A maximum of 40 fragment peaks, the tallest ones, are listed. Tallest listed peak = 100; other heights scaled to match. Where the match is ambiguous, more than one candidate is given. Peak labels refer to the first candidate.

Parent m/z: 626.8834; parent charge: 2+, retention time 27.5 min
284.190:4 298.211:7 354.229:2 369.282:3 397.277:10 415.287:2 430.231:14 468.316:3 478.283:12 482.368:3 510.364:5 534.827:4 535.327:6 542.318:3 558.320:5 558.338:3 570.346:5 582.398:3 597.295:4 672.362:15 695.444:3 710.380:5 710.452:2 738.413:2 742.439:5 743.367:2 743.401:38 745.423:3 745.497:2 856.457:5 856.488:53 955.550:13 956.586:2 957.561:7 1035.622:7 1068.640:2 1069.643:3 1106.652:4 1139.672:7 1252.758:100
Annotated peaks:
430.231 y4
558.320 y5
672.362 y6
743.401 y7
856.488 y8
955.550 y9
478.283 y9^2+
1068.640 y10
534.827 y10^2+
1139.672 y11
570.346 y11^2+
298.211 b3
397.277 b4
510.364 b5
695.444 b7
1035.622 b10
1106.652 b11
369.282 a4
482.368 a5
1252.758 p
1069.643 y10 iso1
ID: IALVLANKPDAK, secure
Modifications: none; Molecular formula: C57H101N15O16; Theoretical neutral mass: 1251.7551 Da; Error: -2.3 ppm; Matched intensity: 83%; Bonds covered: 10 of 11; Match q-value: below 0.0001; Source protein: Phosphoribosylglycinamide formyltransferase (purN, A0A0H3C8S7); Position in protein: 34-45; Species: Caulobacter vibrioides; Termini: one end was not made by the enzyme; Residues the ladder does not order: P9-D10

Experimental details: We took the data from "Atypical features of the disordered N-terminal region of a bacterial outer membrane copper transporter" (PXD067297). This one is from Caulobacter vibrioides NA1000. Experimental condition: strain: NA1000; medium: PYE. Proteolysis was carried out with trypsin. Acquisition was done on timsTOF Pro.